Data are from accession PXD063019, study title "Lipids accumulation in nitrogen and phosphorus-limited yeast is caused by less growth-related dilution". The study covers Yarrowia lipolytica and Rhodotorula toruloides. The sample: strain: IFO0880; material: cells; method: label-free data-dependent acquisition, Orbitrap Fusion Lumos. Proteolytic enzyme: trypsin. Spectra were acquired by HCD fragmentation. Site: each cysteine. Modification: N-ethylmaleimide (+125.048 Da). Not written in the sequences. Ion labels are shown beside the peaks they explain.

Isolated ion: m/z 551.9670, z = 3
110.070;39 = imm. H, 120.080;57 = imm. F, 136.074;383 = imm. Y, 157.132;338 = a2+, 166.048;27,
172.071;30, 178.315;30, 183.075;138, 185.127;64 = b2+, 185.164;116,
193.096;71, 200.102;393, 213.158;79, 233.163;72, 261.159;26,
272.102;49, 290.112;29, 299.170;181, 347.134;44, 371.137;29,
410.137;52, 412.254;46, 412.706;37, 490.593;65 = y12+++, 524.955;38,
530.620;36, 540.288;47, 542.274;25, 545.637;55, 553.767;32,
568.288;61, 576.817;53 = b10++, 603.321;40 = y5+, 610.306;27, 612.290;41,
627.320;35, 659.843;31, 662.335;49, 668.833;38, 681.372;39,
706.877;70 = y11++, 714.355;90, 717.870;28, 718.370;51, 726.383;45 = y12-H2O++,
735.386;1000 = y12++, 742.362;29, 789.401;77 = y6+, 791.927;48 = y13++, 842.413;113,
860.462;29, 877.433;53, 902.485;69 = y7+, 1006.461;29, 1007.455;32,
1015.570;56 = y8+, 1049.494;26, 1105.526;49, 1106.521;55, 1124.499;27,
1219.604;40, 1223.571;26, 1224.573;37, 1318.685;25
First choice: AIGPYHLLWTHFAK
P(correct): 99%
PTMs: none
Elemental formula: C82H116N20O17
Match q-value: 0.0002